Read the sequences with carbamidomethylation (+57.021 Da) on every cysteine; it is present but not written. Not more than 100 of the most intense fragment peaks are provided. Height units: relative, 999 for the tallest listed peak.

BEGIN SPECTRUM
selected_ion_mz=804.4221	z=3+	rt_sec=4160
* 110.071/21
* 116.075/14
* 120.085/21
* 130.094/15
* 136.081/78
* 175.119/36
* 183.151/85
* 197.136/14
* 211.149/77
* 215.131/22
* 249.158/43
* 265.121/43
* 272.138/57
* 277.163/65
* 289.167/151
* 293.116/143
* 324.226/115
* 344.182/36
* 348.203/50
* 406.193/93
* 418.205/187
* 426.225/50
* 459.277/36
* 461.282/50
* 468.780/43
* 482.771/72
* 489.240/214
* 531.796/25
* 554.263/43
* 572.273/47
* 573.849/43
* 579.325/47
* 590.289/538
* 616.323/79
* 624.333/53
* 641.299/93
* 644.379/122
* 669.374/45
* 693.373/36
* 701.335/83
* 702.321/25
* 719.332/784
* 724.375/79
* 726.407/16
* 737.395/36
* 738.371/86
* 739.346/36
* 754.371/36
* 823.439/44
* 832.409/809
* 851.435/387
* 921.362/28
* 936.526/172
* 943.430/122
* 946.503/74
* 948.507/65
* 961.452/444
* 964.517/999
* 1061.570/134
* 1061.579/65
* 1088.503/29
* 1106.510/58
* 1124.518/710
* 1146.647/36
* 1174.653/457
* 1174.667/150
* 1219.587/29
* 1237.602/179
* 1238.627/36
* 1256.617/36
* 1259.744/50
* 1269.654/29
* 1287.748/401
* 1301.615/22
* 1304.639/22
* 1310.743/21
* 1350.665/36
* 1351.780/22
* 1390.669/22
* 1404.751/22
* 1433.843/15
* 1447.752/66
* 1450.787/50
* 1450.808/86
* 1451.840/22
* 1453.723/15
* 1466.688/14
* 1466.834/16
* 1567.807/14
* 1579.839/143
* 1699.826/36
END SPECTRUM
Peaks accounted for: 110.071: H immonium; 175.119: y1; 183.151: a2; 272.138: y2-NH3; 289.167: y2; 324.226: b3; 344.182: internal-IET; 348.203: internal-PLH; 418.205: y3; 426.225: b7²⁺; 461.282: b4; 482.771: b8²⁺; 489.240: y4; 572.273: y5-H2O; 579.325: b10-NH3²⁺; 590.289: y5; 644.379: b11²⁺; 701.335: y6-H2O; 719.332: y6; 724.375: y12²⁺; 737.395: b6; 832.409: y7; 851.435: b7; 936.526: a8; 943.430: y8-H2O; 946.503: b8-H2O; 961.452: y8; 964.517: b8; 1061.579: b9; 1106.510: y9-H2O; 1124.518: y9; 1174.667: b10; 1219.587: y10-H2O; 1237.602: y10; 1259.744: a11; 1287.748: b11; 1350.665: y11; 1447.752: y12; 1450.808: b12; 1579.839: b13
Assignment: IPLHFENIPLLYEIETAENR 99%
Theoretical neutral mass: 2410.2533 Da; Mass error: -3.6 ppm; Intensity explained: 76%; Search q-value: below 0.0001; Residues the ladder does not order: I1-L3, F5-E6

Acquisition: For digestion, trypsin was used.